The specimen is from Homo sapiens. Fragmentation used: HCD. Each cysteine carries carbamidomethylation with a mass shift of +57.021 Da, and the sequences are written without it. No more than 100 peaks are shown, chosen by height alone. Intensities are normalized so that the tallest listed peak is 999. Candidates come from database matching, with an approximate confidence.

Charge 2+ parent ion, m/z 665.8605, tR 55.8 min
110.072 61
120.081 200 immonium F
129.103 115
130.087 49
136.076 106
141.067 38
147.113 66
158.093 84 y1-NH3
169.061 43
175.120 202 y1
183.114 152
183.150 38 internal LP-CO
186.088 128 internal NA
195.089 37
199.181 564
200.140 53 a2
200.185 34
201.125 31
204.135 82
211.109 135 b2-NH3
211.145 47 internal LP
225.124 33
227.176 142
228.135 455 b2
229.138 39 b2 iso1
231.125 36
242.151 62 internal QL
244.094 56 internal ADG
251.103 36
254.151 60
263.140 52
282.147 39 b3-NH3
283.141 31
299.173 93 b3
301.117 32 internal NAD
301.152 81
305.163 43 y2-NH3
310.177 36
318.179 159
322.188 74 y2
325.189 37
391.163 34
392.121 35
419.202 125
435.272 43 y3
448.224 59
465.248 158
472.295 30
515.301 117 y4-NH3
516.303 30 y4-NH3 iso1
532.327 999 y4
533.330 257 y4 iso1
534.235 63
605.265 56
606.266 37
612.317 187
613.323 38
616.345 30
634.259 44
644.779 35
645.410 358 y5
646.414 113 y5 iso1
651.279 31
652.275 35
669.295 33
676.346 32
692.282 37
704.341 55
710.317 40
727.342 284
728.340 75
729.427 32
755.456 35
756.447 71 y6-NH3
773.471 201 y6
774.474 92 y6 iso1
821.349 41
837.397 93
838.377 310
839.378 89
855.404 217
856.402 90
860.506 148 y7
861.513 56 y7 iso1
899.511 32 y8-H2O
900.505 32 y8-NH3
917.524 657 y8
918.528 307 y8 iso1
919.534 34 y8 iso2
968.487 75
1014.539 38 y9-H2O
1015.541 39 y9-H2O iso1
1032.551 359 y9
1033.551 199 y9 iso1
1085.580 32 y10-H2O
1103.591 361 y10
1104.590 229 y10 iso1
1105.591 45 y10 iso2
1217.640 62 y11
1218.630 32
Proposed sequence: INADGSQLPLFR, confident
Mods: none
Molecular formula: C59H95N17O18
Calculated mass: 1329.7041 Da
Matched intensity: 59%
Protein's organism: Homo sapiens
Stretches of unproven order: none